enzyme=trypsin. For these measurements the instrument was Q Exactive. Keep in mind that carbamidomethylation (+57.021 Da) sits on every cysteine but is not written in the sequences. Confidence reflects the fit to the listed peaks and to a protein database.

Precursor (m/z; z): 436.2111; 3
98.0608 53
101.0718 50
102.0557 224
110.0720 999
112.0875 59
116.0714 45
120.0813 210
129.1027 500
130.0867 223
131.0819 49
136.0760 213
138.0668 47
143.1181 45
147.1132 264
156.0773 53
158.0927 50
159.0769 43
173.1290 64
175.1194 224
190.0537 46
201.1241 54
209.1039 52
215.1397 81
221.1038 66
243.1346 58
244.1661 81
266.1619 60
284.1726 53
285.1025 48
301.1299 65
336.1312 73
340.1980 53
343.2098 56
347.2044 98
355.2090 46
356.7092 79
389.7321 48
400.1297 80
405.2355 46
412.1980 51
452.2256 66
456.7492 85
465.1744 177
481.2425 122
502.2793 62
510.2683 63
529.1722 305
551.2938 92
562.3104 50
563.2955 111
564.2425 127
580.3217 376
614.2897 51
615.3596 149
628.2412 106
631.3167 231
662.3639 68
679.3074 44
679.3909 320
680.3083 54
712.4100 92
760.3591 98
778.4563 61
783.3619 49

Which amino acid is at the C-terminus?
That is lysine (K).

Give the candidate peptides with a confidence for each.
1) HM(ox)DEVVNRYK - 0.99

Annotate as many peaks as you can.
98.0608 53 ?
101.0718 50 ?
102.0557 224 imm E
110.0720 999 imm H
112.0875 59 imm R-NH3
116.0714 45 ?
120.0813 210 ?
129.1027 500 y1-H2O
130.0867 223 y1-NH3
131.0819 49 ?
136.0760 213 imm Y
138.0668 47 ?
143.1181 45 ?
147.1132 264 y1
156.0773 53 ?
158.0927 50 ?
159.0769 43 ?
173.1290 64 ?
175.1194 224 ?
190.0537 46 ?
201.1241 54 ?
209.1039 52 ?
215.1397 81 ?
221.1038 66 b2-CH4SO
243.1346 58 ?
244.1661 81 ?
266.1619 60 ?
284.1726 53 ?
285.1025 48 b2
301.1299 65 ?
336.1312 73 b3-CH4SO
340.1980 53 y5^2
343.2098 56 ?
347.2044 98 ?
355.2090 46 ?
356.7092 79 ?
389.7321 48 y6^2
400.1297 80 b3
405.2355 46 ?
412.1980 51 ?
452.2256 66 ?
456.7492 85 ?
465.1744 177 b4-CH4SO
481.2425 122 ?
502.2793 62 ?
510.2683 63 ?
529.1722 305 b4
551.2938 92 ?
562.3104 50 y4-H2O
563.2955 111 y4-NH3
564.2425 127 b5-CH4SO
580.3217 376 y4
614.2897 51 ?
615.3596 149 ?
628.2412 106 b5
631.3167 231 ?
662.3639 68 y5-NH3
679.3074 44 ?
679.3909 320 y5
680.3083 54 ?
712.4100 92 ?
760.3591 98 ?
778.4563 61 y6
783.3619 49 ?

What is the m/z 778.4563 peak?
m/z 778.4563 represents y6, namely the last 6 residues (VVNRYK), charge 1+.

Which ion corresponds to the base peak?
At m/z 110.0720: imm H, corresponding to the immonium ion of histidine.